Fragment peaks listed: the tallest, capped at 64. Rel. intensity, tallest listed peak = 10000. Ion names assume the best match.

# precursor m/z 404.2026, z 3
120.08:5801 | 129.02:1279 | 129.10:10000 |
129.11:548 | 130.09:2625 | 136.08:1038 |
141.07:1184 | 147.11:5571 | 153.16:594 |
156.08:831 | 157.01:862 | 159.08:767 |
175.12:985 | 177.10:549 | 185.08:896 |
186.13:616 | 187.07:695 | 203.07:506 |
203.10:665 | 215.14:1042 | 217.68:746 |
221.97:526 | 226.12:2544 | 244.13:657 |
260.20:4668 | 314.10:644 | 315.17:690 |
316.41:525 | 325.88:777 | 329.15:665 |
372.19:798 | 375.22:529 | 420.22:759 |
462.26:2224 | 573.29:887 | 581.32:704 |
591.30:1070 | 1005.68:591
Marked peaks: 147.11 -> y1 +K | 260.20 -> y2 +L | 375.22 -> y3 +D | 462.26 -> y4 +S | 591.30 -> y5 +E | 187.07 -> b2 +AD | 315.17 -> b3 +K | 372.19 -> b4 +G | 129.10 -> y1-H2O | 130.09 -> y1-NH3 | 573.29 -> y5-H2O | 159.08 -> a2 | 203.07 -> int SD | 244.13 -> int DK | 120.08 -> imm F
Peptide candidates:
  ADKGFTESDLK | 99%
Molecular formula: C52H83N13O20 | Calculated mass: 1209.5877 Da | Mass error: -1.5 ppm | Matched intensity: 66% | Bonds covered: 8 of 10 | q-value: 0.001 | Neutral mass: 1209.586 Da | Residues whose order the peaks leave open: A1-D2, F5-T6

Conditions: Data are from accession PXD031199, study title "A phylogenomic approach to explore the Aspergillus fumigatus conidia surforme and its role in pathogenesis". Conditions of this sample: material: conidial surface peptides (trypsin shaving); medium: potato dextrose agar. Peptides were generated by digestion with trypsin. The instrument used was Q Exactive HF.